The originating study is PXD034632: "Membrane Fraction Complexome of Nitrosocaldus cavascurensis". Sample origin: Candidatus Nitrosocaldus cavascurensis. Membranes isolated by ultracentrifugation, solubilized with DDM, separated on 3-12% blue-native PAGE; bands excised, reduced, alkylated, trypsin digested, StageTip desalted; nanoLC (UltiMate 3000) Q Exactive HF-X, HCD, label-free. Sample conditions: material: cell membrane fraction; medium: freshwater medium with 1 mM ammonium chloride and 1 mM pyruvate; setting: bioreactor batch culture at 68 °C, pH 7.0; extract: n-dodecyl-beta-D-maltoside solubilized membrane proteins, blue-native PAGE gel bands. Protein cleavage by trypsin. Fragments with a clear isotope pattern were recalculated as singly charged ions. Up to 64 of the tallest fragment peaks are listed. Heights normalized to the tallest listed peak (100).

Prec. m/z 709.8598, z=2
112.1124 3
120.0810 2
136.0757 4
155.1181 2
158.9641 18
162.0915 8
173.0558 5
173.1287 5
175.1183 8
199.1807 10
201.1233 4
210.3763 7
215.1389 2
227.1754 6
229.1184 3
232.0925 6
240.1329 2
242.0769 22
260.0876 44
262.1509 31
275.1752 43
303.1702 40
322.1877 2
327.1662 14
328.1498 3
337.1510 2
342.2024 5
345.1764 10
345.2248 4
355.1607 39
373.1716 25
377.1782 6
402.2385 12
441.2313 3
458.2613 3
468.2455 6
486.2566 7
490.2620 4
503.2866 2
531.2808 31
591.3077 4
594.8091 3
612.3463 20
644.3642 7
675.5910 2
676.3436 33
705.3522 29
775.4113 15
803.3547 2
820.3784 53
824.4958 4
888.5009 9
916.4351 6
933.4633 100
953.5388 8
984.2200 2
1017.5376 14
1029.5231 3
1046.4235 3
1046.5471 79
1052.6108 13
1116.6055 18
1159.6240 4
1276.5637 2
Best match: DGSIILDNTLDSR, 0.99
Modifications: none; Molecular formula: C58H99N17O24; Calculated mass: 1417.7049 Da; Mass error: +0.1 ppm; Bond coverage: 11 of 12; Source protein: V-type proton ATPase subunit E (atpE, A0A2K5ANP8); Organism: Candidatus Nitrosocaldus; Measured neutral mass: 1417.705 Da; Order taken from the database: D1-G2
Fragment annotation:
175.1183 y1
262.1509 y2
377.1782 y3
490.2620 y4
591.3077 y5
705.3522 y6
820.3784 y7
933.4633 y8
1046.5471 y9
1159.6240 y10
173.0558 b2
260.0876 b3
373.1716 b4
486.2566 b5
803.3547 y7-17
916.4351 y8-17
1029.5231 y9-17
242.0769 b3-18
355.1607 b4-18
468.2455 b5-18
232.0925 a3
345.1764 a4
458.2613 a5
173.1287 int. SI-28
199.1807 int. II-28
201.1233 int. SI
215.1389 int. TL
227.1754 int. II
229.1184 int. LD
342.2024 int. ILD